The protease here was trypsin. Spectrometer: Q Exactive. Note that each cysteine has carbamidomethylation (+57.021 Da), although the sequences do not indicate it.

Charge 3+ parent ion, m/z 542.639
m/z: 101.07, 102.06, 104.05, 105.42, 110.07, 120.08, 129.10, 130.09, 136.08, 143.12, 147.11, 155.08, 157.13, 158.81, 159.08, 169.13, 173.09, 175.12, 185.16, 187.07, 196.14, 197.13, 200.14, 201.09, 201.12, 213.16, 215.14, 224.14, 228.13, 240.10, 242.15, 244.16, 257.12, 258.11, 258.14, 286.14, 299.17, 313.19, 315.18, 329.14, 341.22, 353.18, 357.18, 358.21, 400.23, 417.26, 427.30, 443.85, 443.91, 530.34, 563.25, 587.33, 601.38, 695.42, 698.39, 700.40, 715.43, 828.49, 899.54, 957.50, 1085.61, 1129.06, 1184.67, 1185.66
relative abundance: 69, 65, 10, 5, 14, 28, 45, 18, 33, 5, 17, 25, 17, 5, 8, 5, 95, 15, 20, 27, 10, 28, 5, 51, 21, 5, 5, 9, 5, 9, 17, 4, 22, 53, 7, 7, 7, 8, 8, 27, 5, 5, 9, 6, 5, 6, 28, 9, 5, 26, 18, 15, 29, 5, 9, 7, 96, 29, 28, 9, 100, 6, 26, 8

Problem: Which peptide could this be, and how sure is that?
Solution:
  AEQLVGEAINAINRK - 0.99

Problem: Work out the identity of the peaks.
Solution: 102.06: E immonium | 129.10: y1-H2O | 130.09: y1-NH3 | 147.11: y1 | 159.08: internal-GE-CO | 173.09: a2 | 185.16: internal-LV-CO | 187.07: internal-GE | 200.14: internal-IN-CO | 201.09: b2 | 213.16: internal-LV | 228.13: internal-IN | 240.10: internal-EQ-H2O | 242.15: internal-QL | 258.11: internal-EQ | 286.14: internal-VGE | 299.17: internal-AIN | 329.14: b3 | 341.22: internal-QLV | 357.18: internal-VGEA | 358.21: y6++ | 400.23: y3-NH3 | 417.26: y3 | 530.34: y4 | 601.38: y5 | 698.39: y6-NH3 | 715.43: y6 | 828.49: y7 | 899.54: y8 | 1085.61: y10 | 1184.67: y11

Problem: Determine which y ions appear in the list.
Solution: y1, y3, y4, y5, y6, y7, y8, y10 and y11.